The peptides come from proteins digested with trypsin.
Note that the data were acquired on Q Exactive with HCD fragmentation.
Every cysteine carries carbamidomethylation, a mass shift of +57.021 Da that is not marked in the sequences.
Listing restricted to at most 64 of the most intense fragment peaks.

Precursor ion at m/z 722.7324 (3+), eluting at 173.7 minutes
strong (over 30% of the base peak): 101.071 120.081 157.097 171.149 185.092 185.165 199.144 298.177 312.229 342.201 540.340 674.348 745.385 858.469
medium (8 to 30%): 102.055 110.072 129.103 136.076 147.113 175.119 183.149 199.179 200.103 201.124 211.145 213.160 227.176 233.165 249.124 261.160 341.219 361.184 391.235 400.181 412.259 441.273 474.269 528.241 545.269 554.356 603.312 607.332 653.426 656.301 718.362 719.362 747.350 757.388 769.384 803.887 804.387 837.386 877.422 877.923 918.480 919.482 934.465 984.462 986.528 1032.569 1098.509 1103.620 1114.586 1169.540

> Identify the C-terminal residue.
Arginine, symbol R.

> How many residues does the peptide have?
21 residues.

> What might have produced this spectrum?
VVLLDLPSSQGAQLAAELGER
Confidence: 99%

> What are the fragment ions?
175.119 (y1), 361.184 (y3), 474.269 (y4), 603.312 (y5), 674.348 (y6), 745.385 (y7), 858.469 (y8), 986.528 (y9), 1114.586 (y11), 757.388 (y15^2), 199.144 (b2), 312.229 (b3), 540.340 (b5), 653.426 (b6), 171.149 (a2), 157.097 (int(PS-CO)), 183.149 (int(LP-CO)), 185.092 (int(PS)), 185.165 (int(VL-CO)), 199.179 (int(LL-CO)), 200.103 (int(AQ)), 211.145 (int(LP)), 213.160 (int(VL)), 227.176 (int(LL)), 298.177 (int(LPS)), 342.201 (int(LLD)), 400.181 (int(PSSQ)), 441.273 (int(VLLD)), 528.241 (int(PSSQGA)), 101.071 (immonium Q), 102.055 (immonium E)

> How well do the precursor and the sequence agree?
Using the theoretical m/z of 722.7303, one obtains an error of +2.8 ppm.

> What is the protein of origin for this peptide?
3-hydroxyacyl-CoA dehydrogenase type-2 (HSD17B10, A0A8V0X2T8, Gallus gallus), residues 197 to 217.